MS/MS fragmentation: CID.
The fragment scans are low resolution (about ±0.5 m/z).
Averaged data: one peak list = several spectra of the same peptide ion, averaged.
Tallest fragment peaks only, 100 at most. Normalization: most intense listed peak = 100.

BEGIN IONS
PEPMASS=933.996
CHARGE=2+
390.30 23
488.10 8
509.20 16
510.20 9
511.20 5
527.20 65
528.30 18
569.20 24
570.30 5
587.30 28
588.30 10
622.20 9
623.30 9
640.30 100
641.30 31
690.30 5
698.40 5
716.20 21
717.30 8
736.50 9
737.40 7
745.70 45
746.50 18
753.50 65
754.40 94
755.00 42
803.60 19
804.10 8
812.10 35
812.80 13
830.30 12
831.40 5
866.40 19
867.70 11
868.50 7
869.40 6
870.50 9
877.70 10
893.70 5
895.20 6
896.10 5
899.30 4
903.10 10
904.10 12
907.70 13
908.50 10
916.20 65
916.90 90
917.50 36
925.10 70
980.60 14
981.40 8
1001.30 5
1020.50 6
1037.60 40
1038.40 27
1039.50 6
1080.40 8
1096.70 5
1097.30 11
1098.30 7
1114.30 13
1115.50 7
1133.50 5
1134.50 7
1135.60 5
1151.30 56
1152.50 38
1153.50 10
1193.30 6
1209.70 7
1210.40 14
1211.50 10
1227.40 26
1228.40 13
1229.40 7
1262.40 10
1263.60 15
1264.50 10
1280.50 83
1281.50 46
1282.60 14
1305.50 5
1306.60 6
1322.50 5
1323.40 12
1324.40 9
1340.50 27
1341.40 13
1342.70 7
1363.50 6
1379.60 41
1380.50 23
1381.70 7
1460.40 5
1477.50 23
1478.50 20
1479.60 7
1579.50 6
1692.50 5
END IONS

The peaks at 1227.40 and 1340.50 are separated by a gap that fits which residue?
Spacing 113.10 -> leucine or isoleucine (L/I), residue mass 113.08.

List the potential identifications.
LMDKVENGNIILHTNR - 99%

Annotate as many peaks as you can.
390.30 (y3), 527.20 (y4), 640.30 (y5), 753.50 (y6), 866.40 (y7), 980.60 (y8), 1037.60 (y9), 1151.30 (y10), 1280.50 (y11), 1379.60 (y12), 690.30 (y12++), 754.40 (y13++), 812.10 (y14++), 877.70 (y15++), 488.10 (b4), 587.30 (b5), 716.20 (b6), 830.30 (b7), 1001.30 (b9), 1114.30 (b10), 1227.40 (b11), 1340.50 (b12), 1477.50 (b13), 509.20 (y4-H2O), 622.20 (y5-H2O), 623.30 (y5-NH3), 1020.50 (y9-NH3), 1133.50 (y10-H2O), 1134.50 (y10-NH3), 1263.60 (y11-NH3), 569.20 (b5-H2O), 698.40 (b6-H2O), 1097.30 (b10-NH3), 1209.70 (b11-H2O), 1210.40 (b11-NH3), 1322.50 (b12-H2O), 925.10 (precursor-H2O++), 528.30 (y4 iso1), 588.30 (b5 iso1), 641.30 (y5 iso1), 717.30 (b6 iso1), 831.40 (b7 iso1), 981.40 (y8 iso1), 1038.40 (y9 iso1), 1098.30 (b10-NH3 iso1), 1115.50 (b10 iso1), 1135.60 (y10-NH3 iso1), 1152.50 (y10 iso1), 1211.50 (b11-NH3 iso1), 1228.40 (b11 iso1), 1264.50 (y11-NH3 iso1), 1281.50 (y11 iso1), 1341.40 (b12 iso1), 1380.50 (y12 iso1), 1478.50 (b13 iso1)

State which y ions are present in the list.
y3, y4, y5, y6, y7, y8, y9, y10, y11, y12, y13, y14 and y15.

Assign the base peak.
The peak at m/z 640.30 is assigned to y5, which represents the last 5 residues (LHTNR), charge 1+.

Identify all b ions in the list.
b4, b5, b6, b7, b9, b10, b11, b12 and b13.